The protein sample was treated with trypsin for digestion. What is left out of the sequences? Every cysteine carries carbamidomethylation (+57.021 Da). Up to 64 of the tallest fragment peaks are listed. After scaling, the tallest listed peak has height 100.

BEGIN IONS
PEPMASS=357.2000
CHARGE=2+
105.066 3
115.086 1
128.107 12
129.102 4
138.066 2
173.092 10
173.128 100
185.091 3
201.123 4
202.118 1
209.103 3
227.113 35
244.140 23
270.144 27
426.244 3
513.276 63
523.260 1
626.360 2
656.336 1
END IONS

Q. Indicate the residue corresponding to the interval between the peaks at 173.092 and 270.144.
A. Peak-to-peak difference 97.052; matches proline (P), residue mass 97.053.

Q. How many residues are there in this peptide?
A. Residue count: 7.

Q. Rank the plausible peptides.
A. SISRPPG
Estimated probability: 0.99

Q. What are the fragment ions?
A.
173.128,a2
513.276,y5
270.144,y3
244.140,internal-SR
173.092,y2
201.123,b2
426.244,y4
626.360,y6

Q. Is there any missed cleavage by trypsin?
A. No missed cleavages.

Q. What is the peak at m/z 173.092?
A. The ion y2 gives the peak at m/z 173.092; it corresponds to the last 2 residues (PG), charge 1+.

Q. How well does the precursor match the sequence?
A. Calculation gives m/z 357.2007, hence an error of -1.9 ppm.